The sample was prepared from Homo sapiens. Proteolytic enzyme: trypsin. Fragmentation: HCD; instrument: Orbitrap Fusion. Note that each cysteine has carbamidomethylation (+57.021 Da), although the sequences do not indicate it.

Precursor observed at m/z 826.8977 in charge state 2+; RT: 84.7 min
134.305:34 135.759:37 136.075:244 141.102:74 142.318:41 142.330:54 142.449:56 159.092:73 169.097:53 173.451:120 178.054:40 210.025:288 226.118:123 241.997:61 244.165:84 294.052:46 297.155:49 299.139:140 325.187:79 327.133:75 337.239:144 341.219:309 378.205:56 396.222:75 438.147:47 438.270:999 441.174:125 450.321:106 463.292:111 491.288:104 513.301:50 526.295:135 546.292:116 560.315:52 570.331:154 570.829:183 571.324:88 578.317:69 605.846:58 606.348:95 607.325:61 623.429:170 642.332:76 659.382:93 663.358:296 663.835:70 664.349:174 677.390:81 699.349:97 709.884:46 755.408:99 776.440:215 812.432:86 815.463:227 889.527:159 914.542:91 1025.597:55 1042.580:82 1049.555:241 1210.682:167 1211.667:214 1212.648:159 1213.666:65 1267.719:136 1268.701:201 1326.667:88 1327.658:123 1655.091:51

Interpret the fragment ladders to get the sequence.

The 2+ precursor ion, m/z 826.8977, has neutral mass 1651.781 Da.

y ladder, starting at 19.018 for water plus a proton, read from the C-terminus:
y 526.295: +507.277 = a gap of unknown composition
y 663.358: +137.063 = H
y 776.440: +113.082 = L/I
y 889.527: +113.087 = L/I
y 1049.555: +160.028 = C(+57.02)
y 1326.667: +277.112 = maybe N + Y; order not shown
What remains between the final y ion and the whole peptide (MH+)? 326.12 = perhaps Y + Y

b series (read from the N-terminus; start 1.007, a proton):
b2 327.133: +326.126 = perhaps Y + Y
b3 441.174: +114.041 = N

From b 441.174, y 1049.555 and the neutral mass: 163.07 = Y

That gives [326.126 Da]NYCLLH[507.277 Da]; these steps do not settle the rest. Read L as L or I.

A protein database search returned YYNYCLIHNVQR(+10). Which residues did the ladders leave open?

326.126 Da is YY, whose residues add up to 326.127.
507.277 Da is NVQR(+10), whose residues add up to 507.279.
Its calculated mass is 1651.780 Da, and the precursor gives 1651.781.

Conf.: 0.99
Peak assignments: y5+ (663.358), immonium Y (136.075), y8+ (1049.555), y6+ (776.440), y7+ (889.527), a2+ (299.139), y4+ (526.295), b3+ (441.174), y10+ (1326.667), b2+ (327.133), y10++ (663.835), int. NYC (438.147)